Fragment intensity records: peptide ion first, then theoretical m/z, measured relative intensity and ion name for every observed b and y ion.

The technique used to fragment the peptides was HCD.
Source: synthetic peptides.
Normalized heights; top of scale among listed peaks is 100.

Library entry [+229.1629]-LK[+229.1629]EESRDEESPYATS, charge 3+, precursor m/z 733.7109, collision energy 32
106.050	3	y1
207.098	41	y2
278.135	3	y3
343.254	3	b1
415.281	3	b3++
479.802	7	b4++
538.251	6	y5
658.882	17	b7++
723.404	4	b8++
787.925	19	b9++
831.441	42	b10++
879.967	4	b11++
961.499	100	b12++
997.018	91	b13++
1047.541	4	b14++

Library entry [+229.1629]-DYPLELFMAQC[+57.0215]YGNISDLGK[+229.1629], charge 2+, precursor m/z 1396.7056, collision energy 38
345.197	100	b1
376.276	35	y1
433.297	52	y2
508.260	69	b2
546.381	68	y3
605.313	22	b3
661.408	16	y4
718.397	28	b4
748.440	37	y5
847.440	70	b5
861.524	12	y6
960.524	42	b6
975.567	6	y7
1032.589	19	y8
1107.592	27	b7
1195.652	11	y9
1238.633	12	b8
1309.670	9	b9
1355.683	7	y10
1554.778	3	y12

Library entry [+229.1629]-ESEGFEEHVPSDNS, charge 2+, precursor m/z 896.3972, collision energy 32
220.093	2	y2
335.120	4	y3
359.213	4	b1
422.152	5	y4
446.245	2	b2
519.205	100	y5
575.287	6	b3
587.764	67	b8++
618.273	9	y6
632.309	4	b4
637.299	19	b9++
685.825	2	b10++
729.341	1	b11++
755.332	2	y7
779.377	9	b5
786.854	5	b12++
843.876	3	b13++
884.374	1	y8
908.420	20	b6
1037.463	62	b7
1174.521	72	b8
1273.590	40	b9

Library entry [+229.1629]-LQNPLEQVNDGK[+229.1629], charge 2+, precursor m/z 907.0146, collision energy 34
343.254	34	b1
376.276	9	y1
433.297	100	y2
471.313	36	b2
548.324	9	y3
585.356	48	b3
614.840	2	y9++
662.367	18	y4
682.409	5	b4
761.435	11	y5
795.493	9	b5
889.494	14	y6
924.535	16	b6
1018.537	9	y7
1052.594	9	b7
1131.621	2	y8
1151.662	7	b8
1228.673	20	y9
1342.716	7	y10
1380.732	14	b10
1470.775	2	y11

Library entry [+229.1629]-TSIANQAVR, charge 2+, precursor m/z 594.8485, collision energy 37
175.119	100	y1
274.187	8	y2
331.218	29	b1
345.224	10	y3
418.250	34	b2
473.283	7	y4
531.334	72	b3
587.326	13	y5
602.371	85	b4
658.363	31	y6
716.414	52	b5
771.447	18	y7
844.473	44	b6
858.479	59	y8
915.510	53	b7
1014.578	27	b8

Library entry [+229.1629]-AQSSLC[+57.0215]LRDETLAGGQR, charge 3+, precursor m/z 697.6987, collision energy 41
175.119	100	y1
301.207	44	b1
303.178	6	y2
360.199	9	y3
417.220	32	y4
429.266	32	b2
488.258	41	y5
516.298	27	b3
551.784	5	y10++
573.319	15	b8++
601.342	27	y6
603.330	81	b4
608.326	11	y11++
630.832	21	b9++
695.353	37	b10++
702.389	43	y7
716.414	54	b5
744.883	6	y13++
745.877	38	b11++
802.419	24	b12++
831.432	51	y8
831.915	11	y15++
837.938	14	b13++
866.448	19	b14++
876.445	37	b6
894.959	10	b15++
895.944	12	y16++
946.459	50	y9
989.529	9	b7

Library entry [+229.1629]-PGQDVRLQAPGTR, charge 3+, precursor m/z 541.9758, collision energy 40
175.119	46	y1
215.624	2	y4++
276.167	1	y2
333.188	1	y3
384.244	6	b2
430.241	17	y4
441.753	5	b6++
449.764	2	y8++
499.299	100	y9++
501.278	13	y5
512.303	9	b3
562.325	7	b8++
597.843	4	b9++
627.330	67	b4
629.337	15	y6
646.370	1	b10++
649.352	4	y12++
674.880	4	b11++
725.404	14	b12++
726.398	9	b5
742.421	18	y7
882.500	3	b6

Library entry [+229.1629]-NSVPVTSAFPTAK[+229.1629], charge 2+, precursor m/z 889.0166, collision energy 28
344.213	8	b1
376.276	12	y1
431.245	26	b2
447.313	6	y2
530.314	100	b3
624.363	3	y10++
627.366	2	b4
645.413	42	y4
673.898	1	y11++
726.435	9	b5
792.482	13	y5
827.482	6	b6
863.519	6	y6
914.514	4	b7
950.551	8	y7
985.552	7	b8
1051.599	9	y8
1132.620	15	b9
1150.667	2	y9
1247.720	64	y10
1330.720	1	b11
1346.788	3	y11
1401.758	2	b12
1433.820	2	y12

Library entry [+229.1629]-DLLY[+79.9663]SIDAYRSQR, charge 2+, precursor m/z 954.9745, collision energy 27
175.119	21	y1
303.178	4	y2
345.197	49	b1
390.210	13	y3
458.281	16	b2
571.365	19	b3
709.374	5	y5
726.338	2	y11++
780.411	100	y6
782.880	33	y12++
814.395	11	b4
895.438	9	y7
901.427	5	b5
1129.538	52	b7
1200.575	2	b8
1338.584	4	y10
1363.638	2	b9
1451.668	3	y11
1519.740	3	b10
1564.752	5	y12
1734.830	2	b12